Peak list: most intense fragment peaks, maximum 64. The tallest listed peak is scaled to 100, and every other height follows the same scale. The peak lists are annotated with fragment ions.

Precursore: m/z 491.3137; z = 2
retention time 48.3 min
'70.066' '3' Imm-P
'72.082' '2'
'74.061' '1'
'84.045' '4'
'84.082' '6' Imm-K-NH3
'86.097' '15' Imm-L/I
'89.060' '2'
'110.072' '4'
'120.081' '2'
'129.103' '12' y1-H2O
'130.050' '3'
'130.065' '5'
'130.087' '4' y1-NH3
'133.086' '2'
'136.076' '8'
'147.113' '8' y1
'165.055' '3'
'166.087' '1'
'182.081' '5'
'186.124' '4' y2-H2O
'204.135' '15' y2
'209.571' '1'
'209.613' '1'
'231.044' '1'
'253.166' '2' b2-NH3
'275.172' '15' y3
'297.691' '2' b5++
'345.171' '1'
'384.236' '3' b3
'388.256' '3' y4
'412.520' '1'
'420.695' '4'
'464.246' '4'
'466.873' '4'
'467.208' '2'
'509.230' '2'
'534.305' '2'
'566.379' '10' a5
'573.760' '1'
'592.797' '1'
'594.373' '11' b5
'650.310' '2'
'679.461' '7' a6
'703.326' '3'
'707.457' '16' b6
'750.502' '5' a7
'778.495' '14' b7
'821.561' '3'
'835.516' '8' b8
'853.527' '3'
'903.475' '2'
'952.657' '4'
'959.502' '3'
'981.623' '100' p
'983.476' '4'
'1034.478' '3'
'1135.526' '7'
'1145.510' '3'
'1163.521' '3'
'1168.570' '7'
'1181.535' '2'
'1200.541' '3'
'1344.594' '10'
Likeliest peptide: LRNPLIAGK
ID confidence: 99%
PTMs: none
Elemental formula: C44H80N14O11
Matched intensity: 67%
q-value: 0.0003
Protein match: Small nuclear ribonucleoprotein Sm D2 (SNRPD2, P62316)
Protein positions: 110-118
Organism: Homo sapiens
Observed mass: 980.613 Da

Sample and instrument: The sample was sourced from Homo sapiens. Was there a digestion step? No, the peptides were measured without protease treatment. Mass spectrometer: orbitrap.